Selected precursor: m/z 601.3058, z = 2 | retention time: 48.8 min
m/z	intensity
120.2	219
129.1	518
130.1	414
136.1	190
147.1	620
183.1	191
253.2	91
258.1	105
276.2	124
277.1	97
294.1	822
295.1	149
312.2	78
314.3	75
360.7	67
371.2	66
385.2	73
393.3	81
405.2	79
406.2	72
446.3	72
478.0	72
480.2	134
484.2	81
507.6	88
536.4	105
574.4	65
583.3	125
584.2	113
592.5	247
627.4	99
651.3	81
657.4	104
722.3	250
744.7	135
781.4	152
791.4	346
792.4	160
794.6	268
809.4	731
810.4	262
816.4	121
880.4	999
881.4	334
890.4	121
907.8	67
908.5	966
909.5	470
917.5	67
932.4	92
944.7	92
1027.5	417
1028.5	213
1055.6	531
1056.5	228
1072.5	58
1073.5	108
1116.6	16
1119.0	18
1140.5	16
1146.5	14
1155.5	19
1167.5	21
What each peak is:
147.1  y1
294.1  y2
393.3  y3
480.2  y4
932.4  y8
385.2  b3
651.3  b5
722.3  b6
809.4  b7
405.2  b7++
908.5  b8
1055.6  b9
129.1  y1-H2O
253.2  b2-NH3
791.4  b7-H2O
890.4  b8-H2O
781.4  a7
276.2  y2-H2O or y5++
592.5  p-H2O++
120.2  F immonium
136.1  Y immonium
810.4  b7 iso1
909.5  b8 iso1
1056.5  b9 iso1
Putative peptide: LRDCYASVFK (confidence 0.99)
Modified residues: none
Formula: C54H84N14O15S
Monoisotopic mass: 1200.5961 Da
Precursor mass error: +0.8 ppm
Intensity explained: 58%
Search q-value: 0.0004
Protein: CTP synthase 2 (CTPS2, Q9NRF8)
Location: 310-319
Species: Homo sapiens
Measured neutral mass: 1200.597 Da
Residues the ladder does not order: L1-R2, C4-Y5

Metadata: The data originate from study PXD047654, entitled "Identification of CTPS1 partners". Origin (species): Homo sapiens. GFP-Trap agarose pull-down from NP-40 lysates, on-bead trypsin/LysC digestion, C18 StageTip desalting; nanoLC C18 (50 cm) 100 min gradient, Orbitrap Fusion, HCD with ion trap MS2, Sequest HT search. The digestion used trypsin. The instrument in this experiment was Orbitrap Fusion; ions were fragmented by HCD. Fragment tolerance: 0.5 m/z.